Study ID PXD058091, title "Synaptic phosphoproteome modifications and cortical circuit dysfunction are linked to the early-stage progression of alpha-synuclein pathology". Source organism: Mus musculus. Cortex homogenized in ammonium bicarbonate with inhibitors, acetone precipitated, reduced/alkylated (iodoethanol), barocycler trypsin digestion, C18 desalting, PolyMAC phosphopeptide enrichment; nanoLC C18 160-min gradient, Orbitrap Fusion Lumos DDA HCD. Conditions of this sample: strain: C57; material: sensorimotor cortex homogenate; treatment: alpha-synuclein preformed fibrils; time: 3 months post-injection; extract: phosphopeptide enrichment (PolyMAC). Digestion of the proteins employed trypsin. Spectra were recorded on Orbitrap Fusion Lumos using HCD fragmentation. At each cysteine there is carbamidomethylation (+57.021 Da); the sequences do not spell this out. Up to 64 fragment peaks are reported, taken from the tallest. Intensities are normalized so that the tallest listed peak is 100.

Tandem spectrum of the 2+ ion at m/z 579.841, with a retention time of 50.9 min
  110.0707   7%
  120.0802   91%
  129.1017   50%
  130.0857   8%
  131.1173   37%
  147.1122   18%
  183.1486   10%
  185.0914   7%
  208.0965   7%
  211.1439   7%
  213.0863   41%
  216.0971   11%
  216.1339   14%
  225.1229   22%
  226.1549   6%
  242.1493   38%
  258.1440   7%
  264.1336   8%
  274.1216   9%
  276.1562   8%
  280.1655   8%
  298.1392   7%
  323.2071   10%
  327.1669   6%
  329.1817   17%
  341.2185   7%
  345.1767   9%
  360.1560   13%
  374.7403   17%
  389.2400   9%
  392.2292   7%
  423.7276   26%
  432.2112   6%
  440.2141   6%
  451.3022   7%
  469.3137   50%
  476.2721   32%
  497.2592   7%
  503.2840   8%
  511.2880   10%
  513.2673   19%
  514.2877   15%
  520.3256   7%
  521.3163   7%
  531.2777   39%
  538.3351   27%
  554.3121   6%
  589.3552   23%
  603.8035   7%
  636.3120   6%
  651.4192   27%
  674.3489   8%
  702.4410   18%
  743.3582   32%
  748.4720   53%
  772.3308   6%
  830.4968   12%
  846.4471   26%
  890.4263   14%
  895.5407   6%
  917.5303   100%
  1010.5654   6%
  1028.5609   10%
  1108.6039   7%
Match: LQSQLLSIEK
How sure: 0.70
Next best: LQSQLLSLEK - 0.30
Mass alone cannot separate the I and L versions.
Precursor neutral mass: 1157.667 Da
Fragment matches (top candidate): 129.1017: y1-H2O, 130.0857: y1-NH3, 147.1122: y1, 225.1229: b2-NH3, 242.1493: b2, 258.1440: y2-H2O, 276.1562: y2, 329.1817: b3, 389.2400: y3, 440.2141: b4-NH3, 476.2721: y4, 514.2877: y9-H2O 2+, 589.3552: y5, 702.4410: y6, 830.4968: y7, 917.5303: y8, 1028.5609: y9-NH3